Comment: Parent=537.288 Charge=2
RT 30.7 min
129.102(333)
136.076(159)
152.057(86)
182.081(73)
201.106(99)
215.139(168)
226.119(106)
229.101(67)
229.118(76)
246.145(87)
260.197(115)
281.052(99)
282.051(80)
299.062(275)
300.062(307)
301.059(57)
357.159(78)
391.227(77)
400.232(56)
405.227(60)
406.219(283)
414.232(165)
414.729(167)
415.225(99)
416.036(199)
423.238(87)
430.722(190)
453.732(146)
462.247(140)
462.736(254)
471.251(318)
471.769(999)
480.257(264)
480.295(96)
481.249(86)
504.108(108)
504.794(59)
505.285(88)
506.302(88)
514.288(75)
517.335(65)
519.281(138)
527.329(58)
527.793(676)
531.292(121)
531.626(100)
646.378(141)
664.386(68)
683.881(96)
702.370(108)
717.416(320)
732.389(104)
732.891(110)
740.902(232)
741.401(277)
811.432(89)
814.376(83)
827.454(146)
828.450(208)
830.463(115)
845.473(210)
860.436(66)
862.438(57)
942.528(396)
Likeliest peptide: MPQAEKEKL - almost certain
Theoretical neutral mass: 1072.5587 Da | Share of listed intensity explained: 33% | Bonds covered: 6 of 8 | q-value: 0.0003 | Protein's organism: Homo sapiens
Fragment matches: 260.197 y2 +KL | 517.335 y4 +KE | 646.378 y5 +E | 717.416 y6 +A | 845.473 y7 +Q | 423.238 y7²⁺ | 942.528 y8 +P | 471.769 y8²⁺ | 229.101 b2 +MP | 357.159 b3 +Q | 814.376 b7 | 828.450 y7-NH3 | 414.232 y7-H2O²⁺ | 414.729 y7-NH3²⁺ | 462.736 b8-H2O²⁺ | 201.106 a2
Probable co-eluting peptide: ELKRHYNL, 2+, precursor 536.80. Ions: 246.145 y2 | 527.329 b4 | 664.386 b5 | 702.370 y5 | 827.454 b6 | 830.463 y6

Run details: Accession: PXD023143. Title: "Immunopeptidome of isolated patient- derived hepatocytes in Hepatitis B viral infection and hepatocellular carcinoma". The biological source of the sample is Homo sapiens. Recorded for this sample: extract: HLA-I bound peptides (immunoprecipitation). A protease was not used on the sample before the peptides were measured. These are HCD spectra acquired on Orbitrap Fusion Lumos.